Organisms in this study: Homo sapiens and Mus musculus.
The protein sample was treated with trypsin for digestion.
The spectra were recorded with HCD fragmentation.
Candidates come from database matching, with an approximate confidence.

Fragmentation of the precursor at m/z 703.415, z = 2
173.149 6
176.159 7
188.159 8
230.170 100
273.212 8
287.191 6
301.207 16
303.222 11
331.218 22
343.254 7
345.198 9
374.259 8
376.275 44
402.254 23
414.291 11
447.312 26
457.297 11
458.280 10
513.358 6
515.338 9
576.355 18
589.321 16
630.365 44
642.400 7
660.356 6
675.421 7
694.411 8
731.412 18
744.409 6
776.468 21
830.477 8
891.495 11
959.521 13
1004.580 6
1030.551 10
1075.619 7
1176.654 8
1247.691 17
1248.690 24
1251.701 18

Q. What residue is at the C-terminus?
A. It is lysine (K).

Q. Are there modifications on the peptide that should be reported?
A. Reportable modification: yes; a TMT 6/10/11-plex tag on the N-terminus and a TMT 6/10/11-plex tag on K9.

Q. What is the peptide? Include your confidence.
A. [TMT6plex]-TALDTVEAK[TMT6plex] - very high

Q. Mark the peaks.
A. cleaved tag 230.170, y1 376.275, b4 630.365, y2 447.312, b2 402.254, b1 331.218, y5 776.468, y3 576.355, b5 731.412, b7 959.521, y6 891.495, a1 303.222, b8 1030.551, b3 515.338, a2 374.259, precursor-H2O++ 694.411, b6 830.477, y4 675.421, y8 1075.619, y7 1004.580